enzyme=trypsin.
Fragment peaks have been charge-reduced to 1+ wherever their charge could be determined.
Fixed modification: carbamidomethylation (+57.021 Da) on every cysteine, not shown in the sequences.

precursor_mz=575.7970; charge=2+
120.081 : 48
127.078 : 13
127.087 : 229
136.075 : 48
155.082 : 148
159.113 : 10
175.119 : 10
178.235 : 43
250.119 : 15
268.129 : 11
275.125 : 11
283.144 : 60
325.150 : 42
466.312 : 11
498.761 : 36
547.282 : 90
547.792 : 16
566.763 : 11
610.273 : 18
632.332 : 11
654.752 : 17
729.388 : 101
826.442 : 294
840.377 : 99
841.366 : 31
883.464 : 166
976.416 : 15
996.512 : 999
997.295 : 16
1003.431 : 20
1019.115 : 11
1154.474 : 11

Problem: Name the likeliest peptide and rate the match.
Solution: GPP(ox)GPPGLTGER
Confidence: high, 90%

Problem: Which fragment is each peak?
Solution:
ion	m/z
a(2)	127.09
b(2)	155.08
y(1)	175.12
b(3)-H2O	250.12
b(3)	268.13
b(4)	325.15
y(10)²⁺	498.76
y(11)²⁺	547.28
y(6)	632.33
y(7)	729.39
y(8)	826.44
y(9)	883.46
y(10)	996.51

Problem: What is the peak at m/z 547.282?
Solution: The ion observed at m/z 547.282 is y(11)²⁺. It represents the last 11 residues (PPGPPGLTGER), charge 2+.

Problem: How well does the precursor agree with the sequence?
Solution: A theoretical m/z of 575.7962 puts the error at +1.4 ppm.

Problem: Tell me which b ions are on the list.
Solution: b2, b3 and b4.

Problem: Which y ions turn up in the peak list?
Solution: y1, y6, y7, y8, y9, y10 and y11.